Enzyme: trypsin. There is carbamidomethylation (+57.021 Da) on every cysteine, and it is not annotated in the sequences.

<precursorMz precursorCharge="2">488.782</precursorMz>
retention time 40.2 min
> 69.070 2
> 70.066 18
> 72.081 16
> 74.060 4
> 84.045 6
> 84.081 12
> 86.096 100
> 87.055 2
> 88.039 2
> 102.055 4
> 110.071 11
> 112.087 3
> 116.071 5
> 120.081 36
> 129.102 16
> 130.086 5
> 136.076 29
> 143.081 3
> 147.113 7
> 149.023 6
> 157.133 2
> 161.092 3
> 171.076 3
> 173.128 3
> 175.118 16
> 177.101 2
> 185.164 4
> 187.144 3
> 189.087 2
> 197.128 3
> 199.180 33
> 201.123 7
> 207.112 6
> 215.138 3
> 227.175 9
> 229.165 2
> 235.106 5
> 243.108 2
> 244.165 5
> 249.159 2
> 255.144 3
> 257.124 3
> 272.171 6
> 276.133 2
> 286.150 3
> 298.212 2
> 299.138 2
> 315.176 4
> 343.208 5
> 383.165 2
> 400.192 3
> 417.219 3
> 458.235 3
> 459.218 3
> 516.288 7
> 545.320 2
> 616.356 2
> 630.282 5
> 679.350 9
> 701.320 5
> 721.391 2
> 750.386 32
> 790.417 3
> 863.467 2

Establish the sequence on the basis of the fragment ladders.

Precursor record: m/z 488.782 | charge 2+ | neutral mass 975.549 Da.

The y series goes from the C-terminus, and its starting value is water plus a proton (19.018):
y1 175.118: +156.100 = R
y3 417.219: +242.101 = possibly N + Q (order not shown)
y4 516.288: +99.069 = V
y5 679.350: +163.062 = Y
y6 750.386: +71.036 = A
y7 863.467: +113.081 = L/I
Intact peptide (MH+) less the final y ion: 113.09 = L/I

Reading the b ions from the N-terminus, with a proton (1.007) as the start:
b2 227.175: +226.168 = a gap consistent with L/I + L/I
b3 298.212: +71.037 = A

Combined: LLAYV[gap 242.101]R. These steps give only the mass of each gap. Read L as L or I.

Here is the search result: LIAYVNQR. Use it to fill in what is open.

242.101: NQ, 242.102 by calculation
Peptide mass: 975.550 Da (calculated).

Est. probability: 0.99
Labelled peaks:
- imm L/I, 86.096
- a(2), 199.180
- y(6), 750.386
- imm Y, 136.076
- imm V, 72.081
- y(1), 175.118
- b(2), 227.175
- y(5), 679.350
- y(4), 516.288
- int AY-28, 207.112
- imm Q-17, 84.045
- int AY, 235.106
- y(2)-17, 286.150
- y(3), 417.219
- y(3)-17, 400.192
- imm R-17, 112.087
- y(7), 863.467
- imm N, 87.055
- int NQ, 243.108
- b(3), 298.212